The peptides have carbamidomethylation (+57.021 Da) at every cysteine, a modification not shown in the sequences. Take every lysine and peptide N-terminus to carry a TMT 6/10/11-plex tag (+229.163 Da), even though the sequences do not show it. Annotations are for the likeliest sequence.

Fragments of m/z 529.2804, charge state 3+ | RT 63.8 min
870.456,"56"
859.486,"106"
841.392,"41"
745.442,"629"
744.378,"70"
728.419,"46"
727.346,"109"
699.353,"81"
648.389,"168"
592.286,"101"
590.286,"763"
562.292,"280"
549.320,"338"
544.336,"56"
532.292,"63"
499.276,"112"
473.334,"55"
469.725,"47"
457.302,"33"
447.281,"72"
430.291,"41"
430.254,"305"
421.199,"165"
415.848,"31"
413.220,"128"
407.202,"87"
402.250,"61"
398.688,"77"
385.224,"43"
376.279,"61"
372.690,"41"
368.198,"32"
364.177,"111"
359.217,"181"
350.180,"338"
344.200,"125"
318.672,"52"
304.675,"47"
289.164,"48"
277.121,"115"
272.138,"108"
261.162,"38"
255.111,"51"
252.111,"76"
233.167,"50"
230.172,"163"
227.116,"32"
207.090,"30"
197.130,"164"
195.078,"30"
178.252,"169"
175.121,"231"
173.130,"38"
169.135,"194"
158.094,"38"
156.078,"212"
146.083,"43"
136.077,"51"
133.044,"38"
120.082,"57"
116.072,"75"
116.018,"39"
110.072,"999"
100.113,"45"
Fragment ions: imm(H) at 110.072; b3 at 590.286; y6 at 745.442; y4 at 549.320; b2 at 430.254; a3 at 562.292; y1 at 175.121; int. PV-CO at 169.135; b1 at 359.217; y5 at 648.389; b5^2 at 421.199; int. PV at 197.130; whole tag at 230.172; int. PVF at 344.200; b4^2 at 364.177; b4 at 727.346; y2-NH3 at 272.138; y7 at 859.486; a4 at 699.353; int. HN at 252.111; y4-NH3 at 532.292; y3 at 402.250; imm(F) at 120.082; int. FL-CO at 233.167; y2 at 289.164; b6^2 at 469.725; y6-NH3 at 728.419; y3-NH3 at 385.224; b5 at 841.392; int. FL at 261.162; y1-NH3 at 158.094; imm(C(cam)) at 133.044
Peptide candidates: {"EACHNPVFLNR": 0.99}
Modified residues: only the fixed ones; Molecular formula: C66[13C]4H109N20[15N]O19S; Monoisotopic mass: 1584.8034 Da; Mass error: +10.1 ppm; Cleavages seen: 10 of 10; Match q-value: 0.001; Source protein: Molybdopterin oxidoreductase (Dhaf_4690, B8FXT6); Stretches of unproven order: none

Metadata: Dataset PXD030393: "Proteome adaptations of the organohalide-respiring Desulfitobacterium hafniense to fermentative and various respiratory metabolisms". Sample source (organism): Desulfitobacterium hafniense DCB-2. Proteolysis: trypsin. Fragmentation by HCD; spectra measured on Orbitrap Fusion Lumos.